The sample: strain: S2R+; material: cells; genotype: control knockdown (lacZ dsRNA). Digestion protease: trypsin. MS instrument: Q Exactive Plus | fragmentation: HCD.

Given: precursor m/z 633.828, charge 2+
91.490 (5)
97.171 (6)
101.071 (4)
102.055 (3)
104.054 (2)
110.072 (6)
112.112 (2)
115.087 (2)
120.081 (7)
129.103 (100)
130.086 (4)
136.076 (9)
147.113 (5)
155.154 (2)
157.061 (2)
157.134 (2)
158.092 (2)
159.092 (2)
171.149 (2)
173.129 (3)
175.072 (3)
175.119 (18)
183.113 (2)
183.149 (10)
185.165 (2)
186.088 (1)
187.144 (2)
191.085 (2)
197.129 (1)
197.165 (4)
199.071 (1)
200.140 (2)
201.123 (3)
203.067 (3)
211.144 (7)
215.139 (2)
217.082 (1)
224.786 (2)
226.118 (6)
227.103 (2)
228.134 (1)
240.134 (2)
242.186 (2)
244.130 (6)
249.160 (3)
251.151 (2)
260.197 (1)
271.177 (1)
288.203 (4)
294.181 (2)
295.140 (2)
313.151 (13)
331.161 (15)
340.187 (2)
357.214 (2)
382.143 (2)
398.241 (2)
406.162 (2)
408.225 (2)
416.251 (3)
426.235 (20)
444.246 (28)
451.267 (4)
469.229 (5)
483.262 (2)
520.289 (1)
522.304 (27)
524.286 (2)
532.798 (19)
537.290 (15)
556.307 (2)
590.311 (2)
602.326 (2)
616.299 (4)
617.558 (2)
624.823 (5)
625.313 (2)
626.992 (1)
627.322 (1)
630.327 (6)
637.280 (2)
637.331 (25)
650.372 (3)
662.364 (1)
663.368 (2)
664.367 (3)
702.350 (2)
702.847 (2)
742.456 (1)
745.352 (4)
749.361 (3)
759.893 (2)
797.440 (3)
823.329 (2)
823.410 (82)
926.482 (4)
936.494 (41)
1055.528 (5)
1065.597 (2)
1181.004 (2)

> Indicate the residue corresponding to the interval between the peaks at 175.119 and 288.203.
Observed difference: 113.084. Matching residue: leucine or isoleucine (L/I). Residue mass: 113.084.

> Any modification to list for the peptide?
No.

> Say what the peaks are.
823.410  y6
936.494  y7
444.246  b4
522.304  y4
637.331  y5
426.235  b4-H2O
532.798  y8²⁺
175.119  y1
331.161  b3
313.151  b3-H2O
136.076  imm. Y
630.327  b5
244.130  DK internal
624.823  parent-H2O²⁺
745.352  b6
451.267  y3
288.203  y2
175.072  a2
416.251  a4
203.067  b2
158.092  y1-NH3
524.286  y8-NH3²⁺
242.186  KL internal
159.092  imm. W
625.313  parent-NH3²⁺
590.311  y9²⁺
357.214  DKL internal
602.326  a5
271.177  y2-NH3

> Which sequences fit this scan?
1. SDKLWDAYIR 0.99